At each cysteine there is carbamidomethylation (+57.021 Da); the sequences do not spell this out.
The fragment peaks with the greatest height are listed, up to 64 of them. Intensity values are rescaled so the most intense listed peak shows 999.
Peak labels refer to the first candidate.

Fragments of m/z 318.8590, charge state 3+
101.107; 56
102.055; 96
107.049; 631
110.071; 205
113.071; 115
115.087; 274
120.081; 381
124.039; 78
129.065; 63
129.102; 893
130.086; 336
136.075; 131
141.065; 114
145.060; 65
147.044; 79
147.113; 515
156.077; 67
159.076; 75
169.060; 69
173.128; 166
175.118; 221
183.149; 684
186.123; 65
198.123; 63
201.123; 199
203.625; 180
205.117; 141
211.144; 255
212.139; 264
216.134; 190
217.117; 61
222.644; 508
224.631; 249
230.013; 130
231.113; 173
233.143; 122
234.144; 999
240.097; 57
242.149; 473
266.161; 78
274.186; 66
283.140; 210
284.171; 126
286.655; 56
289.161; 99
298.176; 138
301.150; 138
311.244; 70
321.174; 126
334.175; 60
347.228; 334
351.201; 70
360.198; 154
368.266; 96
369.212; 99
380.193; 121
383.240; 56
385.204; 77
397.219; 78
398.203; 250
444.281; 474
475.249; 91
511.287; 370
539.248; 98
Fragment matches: {"immonium K": 101.107, "y1-H2O+": 129.102, "y1-NH3+": 130.086, "a2+": 145.060, "y1+": 147.113, "y2-H2O+": 216.134, "y2-NH3+": 217.117, "y4++": 222.644, "y2+": 234.144, "b3-H2O+": 283.140, "int. PIS": 298.176, "b3+": 301.150, "y3+": 347.228, "b4-H2O+": 380.193, "b4+": 398.203, "y4+": 444.281, "b5+": 511.287}
Match: N[Deamidated]GKPIPISK, probability 0.98
Modifications: deamidation on N1
Bonds covered: 6 of 8
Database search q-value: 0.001
Observed mass: 953.555 Da

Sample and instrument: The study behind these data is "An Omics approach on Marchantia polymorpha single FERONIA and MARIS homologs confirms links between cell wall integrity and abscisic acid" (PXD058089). Sample from Marchantia polymorpha. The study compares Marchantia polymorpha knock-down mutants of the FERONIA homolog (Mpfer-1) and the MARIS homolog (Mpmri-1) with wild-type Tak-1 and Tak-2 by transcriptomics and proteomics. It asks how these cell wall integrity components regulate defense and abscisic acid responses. Sample conditions: run type: fraction series; material: thallus with rhizoids; pooled conditions: Tak-1, Tak-2, Mpfer-1, Mpmri-1; extract: strong cation exchange fractionation; fraction: SCX fraction 5. Proteolytic enzyme: trypsin. Spectra from Q Exactive Plus, fragmentation method HCD.